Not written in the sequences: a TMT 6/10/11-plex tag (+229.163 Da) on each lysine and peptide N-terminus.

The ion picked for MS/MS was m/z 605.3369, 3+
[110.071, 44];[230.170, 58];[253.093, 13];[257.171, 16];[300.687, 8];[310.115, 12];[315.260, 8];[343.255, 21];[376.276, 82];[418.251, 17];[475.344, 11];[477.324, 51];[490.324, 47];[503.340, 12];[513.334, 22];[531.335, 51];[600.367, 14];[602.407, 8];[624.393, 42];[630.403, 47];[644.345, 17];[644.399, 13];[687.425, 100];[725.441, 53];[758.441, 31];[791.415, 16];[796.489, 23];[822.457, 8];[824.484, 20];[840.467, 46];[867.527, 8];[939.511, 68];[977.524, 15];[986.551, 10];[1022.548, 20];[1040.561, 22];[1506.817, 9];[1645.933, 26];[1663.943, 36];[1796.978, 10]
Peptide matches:
1) IFPGNLDNNSHK	99%
Mods: only the fixed ones | Chemical formula: C75[13C]8H130N20[15N]2O23 | Monoisotopic mass: 1812.9888 Da | Error: +0.0 ppm | Matched intensity: 33% | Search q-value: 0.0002 | Residues whose order the peaks leave open: P3-G4, L6-D7
Explained peaks:
[110.071, 44] imm H;[230.170, 58] whole tag;[253.093, 13] n/a;[257.171, 16] y2^2;[300.687, 8] y3^2;[310.115, 12] n/a;[315.260, 8] a1;[343.255, 21] b1;[376.276, 82] y1;[418.251, 17] n/a;[475.344, 11] n/a;[477.324, 51] n/a;[490.324, 47] b2;[503.340, 12] n/a;[513.334, 22] y2;[531.335, 51] n/a;[600.367, 14] y3;[602.407, 8] n/a;[624.393, 42] n/a;[630.403, 47] n/a;[644.345, 17] n/a;[644.399, 13] b4;[687.425, 100] n/a;[725.441, 53] n/a;[758.441, 31] b5;[791.415, 16] n/a;[796.489, 23] n/a;[822.457, 8] n/a;[824.484, 20] n/a;[840.467, 46] n/a;[867.527, 8] n/a;[939.511, 68] n/a;[977.524, 15] n/a;[986.551, 10] b7;[1022.548, 20] n/a;[1040.561, 22] n/a;[1506.817, 9] n/a;[1645.933, 26] n/a;[1663.943, 36] n/a;[1796.978, 10] n/a

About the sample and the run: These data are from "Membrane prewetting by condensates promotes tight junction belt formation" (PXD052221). The sample originates from Canis lupus familiaris. Sample conditions: strain: MDCK-II. Digestion protease: trypsin. Data were collected on Orbitrap Fusion Lumos.